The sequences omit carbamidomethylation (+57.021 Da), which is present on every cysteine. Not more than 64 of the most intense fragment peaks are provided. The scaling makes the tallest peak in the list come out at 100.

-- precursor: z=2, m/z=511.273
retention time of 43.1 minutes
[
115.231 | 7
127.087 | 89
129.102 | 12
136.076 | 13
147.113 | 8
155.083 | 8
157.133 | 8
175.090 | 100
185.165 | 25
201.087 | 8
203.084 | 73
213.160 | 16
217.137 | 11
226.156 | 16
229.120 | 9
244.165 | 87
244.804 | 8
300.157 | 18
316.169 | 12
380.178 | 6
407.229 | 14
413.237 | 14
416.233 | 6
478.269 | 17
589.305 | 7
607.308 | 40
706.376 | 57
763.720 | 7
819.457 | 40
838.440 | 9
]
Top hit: AMIVEAYPK
Estimated probability: 0.99
Could also be: none close
PTMs: none; Monoisotopic mass: 1020.5314 Da; Explained intensity: 78%; Bond coverage: 7 of 8; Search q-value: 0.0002; Protein match: Trifunctional enzyme subunit beta, mitochondrial (HADHB, P55084); Protein's organism: Homo sapiens; Measured neutral mass: 1020.531 Da; Order not shown by the fragments: A1-M2
Assignments:
129.102,y1-H2O
136.076,immonium Y
147.113,y1
175.090,a2
185.165,int IV-CO
201.087,int EA
203.084,b2
213.160,int IV
226.156,y2-H2O
229.120,int VE
244.165,y2
300.157,int VEA
316.169,b3
407.229,y3
413.237,int IVEA
478.269,y4
607.308,y5
706.376,y6
819.457,y7

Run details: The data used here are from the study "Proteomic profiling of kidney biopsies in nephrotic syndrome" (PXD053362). The sample material stems from Homo sapiens. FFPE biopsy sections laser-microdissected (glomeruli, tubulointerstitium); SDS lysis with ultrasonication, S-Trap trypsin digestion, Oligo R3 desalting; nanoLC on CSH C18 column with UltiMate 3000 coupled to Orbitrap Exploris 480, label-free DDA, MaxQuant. Sample conditions: material: laser-microdissected kidney biopsy tissue (FFPE); clinical group: idiopathic nephrotic syndrome. Proteins were proteolysed with trypsin. Precursors were fragmented using HCD; instrument: Orbitrap Exploris 480.